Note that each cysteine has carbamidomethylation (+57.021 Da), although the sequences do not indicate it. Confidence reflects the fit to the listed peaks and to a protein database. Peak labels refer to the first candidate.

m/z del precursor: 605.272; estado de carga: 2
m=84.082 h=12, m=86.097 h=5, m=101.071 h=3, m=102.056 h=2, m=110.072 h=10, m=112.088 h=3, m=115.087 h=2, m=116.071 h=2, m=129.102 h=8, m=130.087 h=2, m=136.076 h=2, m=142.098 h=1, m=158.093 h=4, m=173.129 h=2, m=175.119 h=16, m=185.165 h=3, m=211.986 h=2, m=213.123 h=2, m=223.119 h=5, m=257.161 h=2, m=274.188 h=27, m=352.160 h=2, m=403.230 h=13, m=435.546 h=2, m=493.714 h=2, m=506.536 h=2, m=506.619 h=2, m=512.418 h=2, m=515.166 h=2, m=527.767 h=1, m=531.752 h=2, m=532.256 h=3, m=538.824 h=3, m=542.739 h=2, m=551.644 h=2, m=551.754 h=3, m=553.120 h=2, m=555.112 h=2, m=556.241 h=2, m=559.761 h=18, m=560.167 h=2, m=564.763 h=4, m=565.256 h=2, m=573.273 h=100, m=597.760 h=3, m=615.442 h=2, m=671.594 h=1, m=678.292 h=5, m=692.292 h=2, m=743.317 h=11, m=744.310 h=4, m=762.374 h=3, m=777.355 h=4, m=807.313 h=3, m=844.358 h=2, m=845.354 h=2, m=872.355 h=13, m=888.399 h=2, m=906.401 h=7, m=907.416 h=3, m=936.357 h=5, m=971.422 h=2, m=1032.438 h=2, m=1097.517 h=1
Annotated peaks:
175.119	y1 +R
274.188	y2 +V
403.230	y3 +E
678.292	y5 +CD
777.355	y6 +V
906.401	y7 +E
531.752	y8^2 +R
532.256	b4
692.292	b5 +C
807.313	b6 +D
936.357	b7 +E
158.093	y1-NH3
257.161	y2-NH3
743.317	b6-CH4SO
872.355	b7-CH4SO
971.422	b8-CH4SO
573.273	precursor-CH4SO^2
102.056	imm. E
112.088	imm. R-NH3
744.310	b6-CH4SO isotope
907.416	y7 isotope
Putative IDs:
1. M(+15.99)REVCDEVR (confidence 99%)
PTMs: oxidation on M1
Calculated mass: 1208.5278 Da
Share of listed intensity explained: 63%
Bond coverage: 8 of 8

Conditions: HA-agarose pulldown from NP-40 lysates, SDS-PAGE in-gel reduction, alkylation, trypsin digestion; LC-MS/MS on a 2 h gradient, Waters CSH C18 column, U3000 nanoRSLC coupled to Q Exactive HF. Experimental condition: organism: Mus musculus; material: G1E-ΔEnh cells, anti-HA pulldown.